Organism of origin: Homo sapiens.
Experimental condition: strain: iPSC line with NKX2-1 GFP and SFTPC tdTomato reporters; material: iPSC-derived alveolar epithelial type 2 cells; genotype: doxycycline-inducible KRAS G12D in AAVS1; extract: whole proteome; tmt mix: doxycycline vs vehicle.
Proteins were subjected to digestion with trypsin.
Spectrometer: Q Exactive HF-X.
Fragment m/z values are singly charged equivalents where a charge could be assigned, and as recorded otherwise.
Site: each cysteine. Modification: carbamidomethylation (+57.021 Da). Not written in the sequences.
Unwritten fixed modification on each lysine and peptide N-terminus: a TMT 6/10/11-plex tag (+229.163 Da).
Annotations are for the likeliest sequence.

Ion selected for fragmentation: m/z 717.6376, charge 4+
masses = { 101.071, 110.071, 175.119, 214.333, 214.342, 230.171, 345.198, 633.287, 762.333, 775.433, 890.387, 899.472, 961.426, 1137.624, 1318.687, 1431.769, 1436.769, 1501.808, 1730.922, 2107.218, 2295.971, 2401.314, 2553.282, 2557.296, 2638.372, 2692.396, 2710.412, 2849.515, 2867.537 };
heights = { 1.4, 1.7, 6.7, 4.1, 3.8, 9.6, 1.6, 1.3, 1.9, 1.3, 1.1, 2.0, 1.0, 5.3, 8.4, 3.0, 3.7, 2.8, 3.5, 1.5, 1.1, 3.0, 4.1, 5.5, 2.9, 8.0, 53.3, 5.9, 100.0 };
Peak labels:
mz,ion
175.119,y1
1137.624,y7
1436.769,y10
775.433,y11^2+
345.198,b1
633.287,b3
762.333,b4
890.387,b5
961.426,b6
1318.687,b7
1431.769,b8
1730.922,b11
2401.314,b15
2867.537,precursor
101.071,immonium Q
230.171,cleaved tag
Possible sequences: {"DCQEQAKIAVEAQNKYER": "secure, 99%"}
PTMs: only the fixed ones; Formula: C114[13C]12H206N31[15N]3O39S; Precursor mass error: -0.1 ppm; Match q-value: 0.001; Source protein: Nucleoprotein TPR (TPR, P12270); Organism: Homo sapiens; Neutral mass: 2866.521 Da